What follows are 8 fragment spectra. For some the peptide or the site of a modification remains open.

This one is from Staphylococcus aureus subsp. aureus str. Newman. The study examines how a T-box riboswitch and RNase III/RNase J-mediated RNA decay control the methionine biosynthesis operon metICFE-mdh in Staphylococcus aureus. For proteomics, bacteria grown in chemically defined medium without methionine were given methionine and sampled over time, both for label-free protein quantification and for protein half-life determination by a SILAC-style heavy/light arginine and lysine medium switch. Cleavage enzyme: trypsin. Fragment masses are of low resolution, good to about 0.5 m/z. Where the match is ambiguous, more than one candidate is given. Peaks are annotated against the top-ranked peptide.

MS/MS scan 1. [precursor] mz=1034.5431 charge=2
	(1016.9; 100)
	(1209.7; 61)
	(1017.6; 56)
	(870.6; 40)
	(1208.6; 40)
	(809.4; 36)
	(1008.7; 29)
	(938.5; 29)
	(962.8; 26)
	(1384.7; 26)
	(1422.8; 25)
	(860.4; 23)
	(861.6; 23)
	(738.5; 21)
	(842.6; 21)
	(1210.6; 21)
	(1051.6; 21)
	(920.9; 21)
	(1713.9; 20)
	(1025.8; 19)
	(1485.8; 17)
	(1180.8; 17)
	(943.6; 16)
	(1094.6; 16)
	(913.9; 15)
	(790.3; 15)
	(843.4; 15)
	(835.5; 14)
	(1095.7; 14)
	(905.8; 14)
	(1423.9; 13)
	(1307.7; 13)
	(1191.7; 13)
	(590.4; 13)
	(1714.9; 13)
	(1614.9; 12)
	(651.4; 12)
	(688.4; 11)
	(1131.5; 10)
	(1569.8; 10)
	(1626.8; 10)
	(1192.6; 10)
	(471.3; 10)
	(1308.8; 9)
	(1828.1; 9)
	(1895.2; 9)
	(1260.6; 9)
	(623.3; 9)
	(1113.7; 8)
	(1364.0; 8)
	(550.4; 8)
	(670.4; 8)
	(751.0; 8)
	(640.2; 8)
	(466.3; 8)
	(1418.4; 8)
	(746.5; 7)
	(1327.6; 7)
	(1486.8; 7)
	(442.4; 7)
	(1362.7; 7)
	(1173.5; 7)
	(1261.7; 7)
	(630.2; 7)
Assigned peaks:
mz,ion
688.4,y6
860.4,y8 +GD
1094.6,y10 +SF
1209.7,y11 +N[+0.9840]
1422.8,y13 +NV
1569.8,y14 +F
1626.8,y15 +G
1713.9,y16 +S
913.9,y17^2+ +I
442.4,b4
1208.6,b11
670.4,y6-H2O
1362.7,b13-H2O
471.3,a5
842.6,b8-NH3 or y8-H2O
1025.8,precursor-H2O^2+
1210.6,y11 M+1
1423.9,y13 M+1
1714.9,y16 M+1
Best candidate: QLISGFNVN[+0.9840]SFGDVDLTIK
How sure: 75%
Alternatives: QLISGFN[+0.9840]VNSFGDVDLTIK, 10%
Species: Staphylococcus aureus

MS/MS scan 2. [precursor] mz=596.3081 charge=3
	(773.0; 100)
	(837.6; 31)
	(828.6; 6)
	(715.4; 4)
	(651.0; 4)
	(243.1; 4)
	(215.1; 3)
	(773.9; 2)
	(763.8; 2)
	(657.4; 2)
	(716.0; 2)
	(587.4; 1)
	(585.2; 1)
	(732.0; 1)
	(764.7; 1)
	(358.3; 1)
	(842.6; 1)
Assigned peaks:
mz,ion
651.0,y11^2+
715.4,y12^2+ +E
773.0,y13^2+ +D
837.6,y14^2+ +E
243.1,b2 +IE
828.6,y14-H2O^2+
215.1,a2
Best candidate: IEDELFETAK[+8.0142]YDGIK[+8.0142]
How sure: 90%
Precursor mass error: +1.0 ppm
Backbone bonds with an ion: 4 of 14
Species: Staphylococcus aureus

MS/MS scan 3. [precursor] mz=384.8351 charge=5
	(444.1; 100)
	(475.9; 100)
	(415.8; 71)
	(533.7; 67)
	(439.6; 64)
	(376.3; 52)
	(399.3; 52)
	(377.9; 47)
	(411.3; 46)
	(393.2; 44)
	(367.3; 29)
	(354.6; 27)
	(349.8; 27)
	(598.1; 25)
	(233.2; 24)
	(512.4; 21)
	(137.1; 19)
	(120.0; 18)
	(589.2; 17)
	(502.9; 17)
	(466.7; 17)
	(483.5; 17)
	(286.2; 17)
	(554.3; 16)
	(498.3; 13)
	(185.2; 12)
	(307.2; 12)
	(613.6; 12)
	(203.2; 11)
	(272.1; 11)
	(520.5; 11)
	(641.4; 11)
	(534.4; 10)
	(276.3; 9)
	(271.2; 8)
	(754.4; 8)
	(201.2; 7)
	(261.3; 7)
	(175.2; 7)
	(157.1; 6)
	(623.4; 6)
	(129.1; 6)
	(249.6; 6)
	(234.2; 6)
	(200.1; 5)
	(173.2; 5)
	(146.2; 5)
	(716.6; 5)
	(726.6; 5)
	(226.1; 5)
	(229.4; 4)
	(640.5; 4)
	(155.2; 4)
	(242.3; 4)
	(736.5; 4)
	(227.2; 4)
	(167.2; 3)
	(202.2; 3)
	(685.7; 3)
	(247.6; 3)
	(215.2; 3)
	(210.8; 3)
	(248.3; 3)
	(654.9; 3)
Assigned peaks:
mz,ion
155.2,y1 +K[+8.0142]
520.5,y4 +NDK[+8.0142]
716.6,y6 +PV
483.5,y8^2+ +LK[+8.0142]
533.7,y9^2+ +T
598.1,y10^2+ +Q
399.3,y10^3+
554.3,y14^3+
261.3,b2 +FI
307.2,b5^2+ +K[+8.0142]ES
726.6,b6 +I
137.1,y1-H2O
233.2,a2
498.3,a4
120.0,imm F
Best candidate: FIK[+8.0142]ESIQTLK[+8.0142]PVNDK[+8.0142]K[+8.0142]
How sure: 99%
Precursor mass error: -0.3 ppm
Backbone bonds with an ion: 8 of 15
Species: Staphylococcus aureus

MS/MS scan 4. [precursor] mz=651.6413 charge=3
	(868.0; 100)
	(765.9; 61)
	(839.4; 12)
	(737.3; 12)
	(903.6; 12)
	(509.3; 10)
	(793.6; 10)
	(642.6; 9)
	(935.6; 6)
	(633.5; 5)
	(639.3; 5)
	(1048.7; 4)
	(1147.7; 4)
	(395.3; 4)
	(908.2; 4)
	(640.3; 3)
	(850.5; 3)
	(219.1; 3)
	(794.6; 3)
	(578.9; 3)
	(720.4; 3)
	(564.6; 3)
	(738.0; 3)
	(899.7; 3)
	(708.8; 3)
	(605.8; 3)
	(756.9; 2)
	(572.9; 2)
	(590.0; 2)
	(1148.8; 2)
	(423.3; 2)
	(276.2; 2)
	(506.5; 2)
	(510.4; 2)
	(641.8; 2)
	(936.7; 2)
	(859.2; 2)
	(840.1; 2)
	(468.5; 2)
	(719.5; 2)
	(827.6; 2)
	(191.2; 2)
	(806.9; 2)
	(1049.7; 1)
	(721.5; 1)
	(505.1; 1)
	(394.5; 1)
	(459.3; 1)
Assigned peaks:
mz,ion
564.6,y9^2+
708.8,y12^2+ +SSD
737.3,y13^2+ +G
765.9,y14^2+ +G
839.4,y15^2+ +F
868.0,y16^2+ +G
903.6,y17^2+ +A
219.1,b2 +FA
276.2,b3 +G
423.3,b4 +F
506.5,b11^2+
756.9,y14-H2O^2+
509.3,a6
Best candidate: FAGFGGSSDGQDYETIR[+10.0083]K[+8.0142]
How sure: 99%
Precursor mass error: -0.5 ppm
Backbone bonds with an ion: 8 of 17
Species: Staphylococcus aureus

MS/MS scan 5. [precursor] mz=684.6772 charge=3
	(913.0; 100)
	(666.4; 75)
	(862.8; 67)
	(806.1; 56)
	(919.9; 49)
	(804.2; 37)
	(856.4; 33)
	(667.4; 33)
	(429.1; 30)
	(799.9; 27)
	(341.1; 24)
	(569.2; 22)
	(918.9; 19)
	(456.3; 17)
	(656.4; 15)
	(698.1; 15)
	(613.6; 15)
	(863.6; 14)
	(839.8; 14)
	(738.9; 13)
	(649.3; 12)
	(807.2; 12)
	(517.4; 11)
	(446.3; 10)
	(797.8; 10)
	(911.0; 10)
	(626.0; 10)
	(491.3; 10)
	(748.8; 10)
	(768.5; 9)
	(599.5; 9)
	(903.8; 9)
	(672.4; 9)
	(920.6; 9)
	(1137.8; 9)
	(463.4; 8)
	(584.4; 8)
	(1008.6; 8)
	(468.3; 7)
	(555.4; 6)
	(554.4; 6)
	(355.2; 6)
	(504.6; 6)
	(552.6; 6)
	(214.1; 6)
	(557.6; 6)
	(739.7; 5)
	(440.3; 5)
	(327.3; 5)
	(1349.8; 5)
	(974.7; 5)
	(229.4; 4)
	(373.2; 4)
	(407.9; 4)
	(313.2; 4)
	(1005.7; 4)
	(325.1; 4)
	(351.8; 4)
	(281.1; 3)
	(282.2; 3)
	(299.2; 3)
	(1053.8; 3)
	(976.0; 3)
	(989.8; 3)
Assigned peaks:
mz,ion
299.2,y2 +NR[+10.0083]
446.3,y3 +F
517.4,y4 +A
799.9,y14^2+
856.4,y15^2+ +I
913.0,y16^2+ +L
341.1,b3 +NIL
1349.8,b13
804.2,b15^2+ +WA
666.4,b13-H2O^2+
313.2,a3
768.5,b14^2+ or a8
Best candidate: NILIAVDGSHEAEWAFNR[+10.0083]
How sure: 99%
Precursor mass error: -0.1 ppm
Backbone bonds with an ion: 7 of 17
Species: Staphylococcus aureus

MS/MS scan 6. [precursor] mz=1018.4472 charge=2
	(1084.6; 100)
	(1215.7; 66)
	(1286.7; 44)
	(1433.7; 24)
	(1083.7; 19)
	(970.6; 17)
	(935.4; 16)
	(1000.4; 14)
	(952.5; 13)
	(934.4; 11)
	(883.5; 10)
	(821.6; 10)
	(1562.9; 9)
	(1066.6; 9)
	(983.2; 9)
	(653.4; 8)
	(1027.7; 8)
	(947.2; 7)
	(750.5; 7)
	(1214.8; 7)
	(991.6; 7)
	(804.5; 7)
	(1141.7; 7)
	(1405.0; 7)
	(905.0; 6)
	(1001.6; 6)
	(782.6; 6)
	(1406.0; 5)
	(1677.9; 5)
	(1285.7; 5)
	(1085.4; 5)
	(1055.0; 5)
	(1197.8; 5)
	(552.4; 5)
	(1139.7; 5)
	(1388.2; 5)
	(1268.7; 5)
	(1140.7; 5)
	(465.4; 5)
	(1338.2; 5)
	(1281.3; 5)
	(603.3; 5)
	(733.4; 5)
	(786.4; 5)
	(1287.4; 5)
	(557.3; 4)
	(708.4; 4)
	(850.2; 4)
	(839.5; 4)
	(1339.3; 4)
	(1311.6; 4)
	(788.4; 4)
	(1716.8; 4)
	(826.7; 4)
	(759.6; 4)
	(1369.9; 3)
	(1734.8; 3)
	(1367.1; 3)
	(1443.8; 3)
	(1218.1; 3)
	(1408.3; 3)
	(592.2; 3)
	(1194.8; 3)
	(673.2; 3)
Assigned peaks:
mz,ion
465.4,y3 +YFK[+8.0142]
552.4,y4 +S
653.4,y5 +T
782.6,y6 +E
883.5,y7 +T
970.6,y8 +S
1027.7,y9 +G
1084.6,y10 +G
1215.7,y11 +M
1286.7,y12 +A
1433.7,y13 +F
1562.9,y14 +E
1677.9,y15 +D
839.5,y15^2+
905.0,y16^2+ +M
603.3,b5
750.5,b6 +F
821.6,b7 +A
952.5,b8 +M
1734.8,b16
1268.7,y12-H2O
733.4,b6-NH3
804.5,b7-NH3
934.4,b8-H2O
935.4,b8-NH3
991.6,b9-H2O
1716.8,b16-H2O
1066.6,b10 or y10-H2O
Best candidate: LNMDEFAMGGSTETSYFK[+8.0142]
How sure: 99%
Precursor mass error: +0.2 ppm
Backbone bonds with an ion: 15 of 17
Species: Staphylococcus aureus

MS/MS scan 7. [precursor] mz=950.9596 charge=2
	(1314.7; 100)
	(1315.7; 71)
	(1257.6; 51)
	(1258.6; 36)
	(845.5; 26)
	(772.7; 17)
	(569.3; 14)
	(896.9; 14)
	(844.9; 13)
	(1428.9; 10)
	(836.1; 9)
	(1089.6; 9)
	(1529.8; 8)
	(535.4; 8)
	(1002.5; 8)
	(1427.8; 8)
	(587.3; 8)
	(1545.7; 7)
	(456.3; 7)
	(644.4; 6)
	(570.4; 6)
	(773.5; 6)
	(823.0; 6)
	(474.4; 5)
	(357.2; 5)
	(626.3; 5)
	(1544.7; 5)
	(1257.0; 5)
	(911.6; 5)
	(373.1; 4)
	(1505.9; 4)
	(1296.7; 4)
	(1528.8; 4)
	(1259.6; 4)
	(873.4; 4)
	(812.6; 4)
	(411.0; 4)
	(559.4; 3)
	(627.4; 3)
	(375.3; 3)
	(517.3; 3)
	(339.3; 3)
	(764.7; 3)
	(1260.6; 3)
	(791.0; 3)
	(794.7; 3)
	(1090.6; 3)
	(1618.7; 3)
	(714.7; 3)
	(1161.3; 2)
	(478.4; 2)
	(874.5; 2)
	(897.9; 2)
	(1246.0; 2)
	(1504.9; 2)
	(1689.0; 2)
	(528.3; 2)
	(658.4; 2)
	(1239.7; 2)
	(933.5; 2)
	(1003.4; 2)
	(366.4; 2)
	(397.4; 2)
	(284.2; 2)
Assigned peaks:
mz,ion
284.2,y2 +EK[+8.0142]
397.4,y3 +I
528.3,y4 +M
873.4,y7 +SEE
1002.5,y8 +E
1089.6,y9 +S
1257.6,y11 +PA
1314.7,y12 +G
1427.8,y13 +I
1528.8,y14 +T
844.9,y15^2+ +C[+57.0215]
474.4,b4
587.3,b5 +I
644.4,b6 +G
812.6,b8 +PA
1239.7,y11-H2O
1296.7,y12-H2O
836.1,y15-H2O^2+
456.3,b4-H2O
569.3,b5-H2O
626.3,b6-H2O
559.4,a5
874.5,y7 M+1
1003.4,y8 M+1
1090.6,y9 M+1
1258.6,y11 M+1
1315.7,y12 M+1
Best candidate: IVC[+57.0215]TIGPASESEEMIEK[+8.0142]
How sure: 99%
Precursor mass error: -0.1 ppm
Backbone bonds with an ion: 11 of 16
Species: Staphylococcus aureus

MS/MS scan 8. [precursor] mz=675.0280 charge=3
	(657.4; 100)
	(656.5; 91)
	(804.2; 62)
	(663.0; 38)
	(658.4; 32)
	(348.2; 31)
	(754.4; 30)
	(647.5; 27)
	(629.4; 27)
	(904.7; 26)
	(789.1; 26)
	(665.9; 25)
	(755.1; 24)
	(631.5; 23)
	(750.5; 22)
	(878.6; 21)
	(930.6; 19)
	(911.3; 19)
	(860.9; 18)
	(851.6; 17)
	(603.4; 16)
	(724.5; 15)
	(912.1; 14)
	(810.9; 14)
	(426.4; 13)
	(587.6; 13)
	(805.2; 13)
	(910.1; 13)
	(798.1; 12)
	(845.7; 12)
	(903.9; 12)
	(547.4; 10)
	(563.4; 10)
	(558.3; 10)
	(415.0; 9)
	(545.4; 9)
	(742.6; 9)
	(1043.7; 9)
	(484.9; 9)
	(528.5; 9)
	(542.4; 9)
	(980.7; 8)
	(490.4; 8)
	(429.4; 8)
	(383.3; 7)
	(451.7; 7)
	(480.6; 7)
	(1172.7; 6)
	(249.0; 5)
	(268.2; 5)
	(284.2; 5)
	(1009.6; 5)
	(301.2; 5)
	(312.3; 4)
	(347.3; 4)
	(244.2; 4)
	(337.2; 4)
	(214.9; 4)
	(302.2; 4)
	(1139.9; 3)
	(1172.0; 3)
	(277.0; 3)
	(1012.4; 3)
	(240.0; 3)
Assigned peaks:
mz,ion
268.2,y2 +LK[+8.0142]
480.6,y4 +IV
347.3,y6^2+ +VN
750.5,y7 +G
851.6,y8 +T
426.4,y8^2+
980.7,y9 +E
547.4,y10^2+ +I
798.1,y15^2+
429.4,b4
558.3,b5 +E
629.4,b6 +A
930.6,b9 +EGD
1043.7,b10 +I
1172.7,b11 +E
665.9,b13^2+ +TG
878.6,b17^2+
724.5,y14-H2O^2+
789.1,y15-H2O^2+
845.7,y16-H2O^2+
910.1,y17-H2O^2+
Best candidate: VSEIEAEGDIETGVNIVLK[+8.0142]
How sure: 99%
Precursor mass error: +0.5 ppm
Backbone bonds with an ion: 10 of 18
Species: Staphylococcus aureus